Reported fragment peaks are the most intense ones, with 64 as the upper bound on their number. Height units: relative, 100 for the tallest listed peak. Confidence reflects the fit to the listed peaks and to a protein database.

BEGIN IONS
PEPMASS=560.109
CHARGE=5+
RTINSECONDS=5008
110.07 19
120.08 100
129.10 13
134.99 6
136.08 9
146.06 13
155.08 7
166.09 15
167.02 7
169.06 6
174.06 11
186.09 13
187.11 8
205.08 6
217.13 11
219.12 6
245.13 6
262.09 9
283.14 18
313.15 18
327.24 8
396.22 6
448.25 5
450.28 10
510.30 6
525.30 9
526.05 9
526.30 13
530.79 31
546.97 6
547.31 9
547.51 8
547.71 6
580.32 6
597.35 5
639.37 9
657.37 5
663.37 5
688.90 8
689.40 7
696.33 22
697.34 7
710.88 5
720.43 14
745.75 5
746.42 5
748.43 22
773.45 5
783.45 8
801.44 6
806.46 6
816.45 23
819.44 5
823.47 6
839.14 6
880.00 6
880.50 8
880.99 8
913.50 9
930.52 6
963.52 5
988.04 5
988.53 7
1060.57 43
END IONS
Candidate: PGQLNADLRKLAVNM[+15.9949]VPFPRLHFF
Reliability: 0.99
PTMs: oxidation on M15
Explained intensity: 58%
Backbone bonds with an ion: 14 of 23
Peak assignments: 110.07 (imm H); 120.08 (imm F); 155.08 (b2); 166.09 (y1); 186.09 (int(GQ)); 217.13 (int(PF-CO)); 245.13 (int(PF)); 262.09 (int(NM[+15.9949])); 283.14 (b3); 313.15 (y2); 396.22 (b4); 530.79 (y8(2+)); 547.31 (b10(2+)); 580.32 (y9(2+)); 639.37 (b12(2+)); 663.37 (y16(3+)); 688.90 (b13(2+)); 696.33 (b7); 748.43 (int(PFPRLH)); 816.45 (y6); 819.44 (b15(2+)); 963.52 (y7); 1060.57 (y8)

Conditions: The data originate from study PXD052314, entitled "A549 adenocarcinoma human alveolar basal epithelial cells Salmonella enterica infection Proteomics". The study's record names Escherichia coli and Homo sapiens. Conditions of this sample: strain: A549; material: cells. No protease digestion was performed before the peptides were measured. Fragment spectra were generated by HCD and measured on Orbitrap Exploris 480.